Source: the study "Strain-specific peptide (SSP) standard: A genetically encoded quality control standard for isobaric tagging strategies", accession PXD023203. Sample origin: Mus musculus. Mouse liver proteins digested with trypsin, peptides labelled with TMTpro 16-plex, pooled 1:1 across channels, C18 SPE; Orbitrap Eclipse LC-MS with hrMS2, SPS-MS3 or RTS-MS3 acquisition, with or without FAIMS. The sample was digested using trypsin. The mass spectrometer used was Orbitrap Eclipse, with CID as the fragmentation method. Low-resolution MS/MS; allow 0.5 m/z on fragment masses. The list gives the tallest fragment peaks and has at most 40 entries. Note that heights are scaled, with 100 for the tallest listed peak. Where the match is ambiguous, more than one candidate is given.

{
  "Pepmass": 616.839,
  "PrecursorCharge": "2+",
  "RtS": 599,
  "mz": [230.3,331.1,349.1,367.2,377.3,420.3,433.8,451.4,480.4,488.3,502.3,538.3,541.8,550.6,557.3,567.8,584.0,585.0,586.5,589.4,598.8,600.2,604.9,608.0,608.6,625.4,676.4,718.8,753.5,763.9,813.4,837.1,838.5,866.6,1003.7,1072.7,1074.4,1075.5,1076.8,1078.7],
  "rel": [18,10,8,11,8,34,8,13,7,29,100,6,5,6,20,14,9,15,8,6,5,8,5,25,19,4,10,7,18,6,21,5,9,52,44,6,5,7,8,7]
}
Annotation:
y2 +PN: 230.3
y3 +H: 367.2
y4 +I: 480.4
y6 +PV: 676.4
y7 +H: 813.4
b1 +(tmtpro)-D: 420.3
b2 +H: 557.3
b4 +PV: 753.5
b4^2+: 377.3
b5 +I: 866.6
b5^2+: 433.8
b6 +H: 1003.7
b6^2+: 502.3
a5: 838.5
a7: 1072.7
precursor-H2O^2+: 608.0
precursor-NH3^2+: 608.6
Rank 1: (tmtpro)-DHPVIHPN
Confidence: high, 99%
Modifications: a TMTpro tag on the N-terminus
Formula: C49[13C]7H86N14[15N]2O15
Calculated monoisotopic mass: 1231.6634 Da
Share of listed intensity explained: 68%
Cleavages seen: 5 of 7
Source protein: Choline dehydrogenase, mitochondrial (Chdh, Q8BJ64)
Protein positions: 446-453
Organism: Mus musculus
Order taken from the database: P3-V4, P7-N8